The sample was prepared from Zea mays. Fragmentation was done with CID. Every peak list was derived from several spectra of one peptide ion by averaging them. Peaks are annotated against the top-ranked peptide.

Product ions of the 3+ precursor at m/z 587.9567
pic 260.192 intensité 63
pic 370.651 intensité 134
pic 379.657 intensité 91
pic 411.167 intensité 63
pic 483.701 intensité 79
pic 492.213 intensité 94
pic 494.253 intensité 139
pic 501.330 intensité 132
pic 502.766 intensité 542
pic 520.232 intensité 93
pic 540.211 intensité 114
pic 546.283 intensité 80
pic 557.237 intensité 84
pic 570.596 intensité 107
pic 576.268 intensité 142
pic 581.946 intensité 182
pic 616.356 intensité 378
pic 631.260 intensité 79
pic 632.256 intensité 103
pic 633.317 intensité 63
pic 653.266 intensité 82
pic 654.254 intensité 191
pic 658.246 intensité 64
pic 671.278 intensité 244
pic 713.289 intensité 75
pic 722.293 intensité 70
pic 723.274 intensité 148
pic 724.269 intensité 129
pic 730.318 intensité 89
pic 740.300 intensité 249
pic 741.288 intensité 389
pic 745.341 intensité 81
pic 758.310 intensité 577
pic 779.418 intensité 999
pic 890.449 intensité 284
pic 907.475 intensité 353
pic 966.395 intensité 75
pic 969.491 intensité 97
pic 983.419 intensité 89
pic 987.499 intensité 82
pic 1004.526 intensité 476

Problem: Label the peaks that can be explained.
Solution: 260.192 y2, 370.651 b6-H2O^2, 379.657 b6^2, 411.167 b3-H2O, 483.701 b8-NH3^2, 492.213 b8^2, 494.253 y8-NH3^2, 501.330 y4, 502.766 y8^2, 520.232 int. YDQI, 540.211 b4-NH3, 546.283 y9^2, 557.237 b4, 581.946 p-H2O^3, 616.356 y5, 631.260 b10^2, 632.256 int. PQYDQ, 653.266 b5-H2O, 654.254 b5-NH3, 671.278 b5, 730.318 a6, 740.300 b6-H2O, 741.288 b6-NH3, 745.341 int. PQYDQI, 758.310 b6, 779.418 y6, 890.449 y7-NH3, 907.475 y7, 966.395 b8-NH3, 983.419 b8, 987.499 y8-NH3, 1004.526 y8

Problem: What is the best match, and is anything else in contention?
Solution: QYHQNSPQYDQILK
Confidence: 0.99
Could also be: none found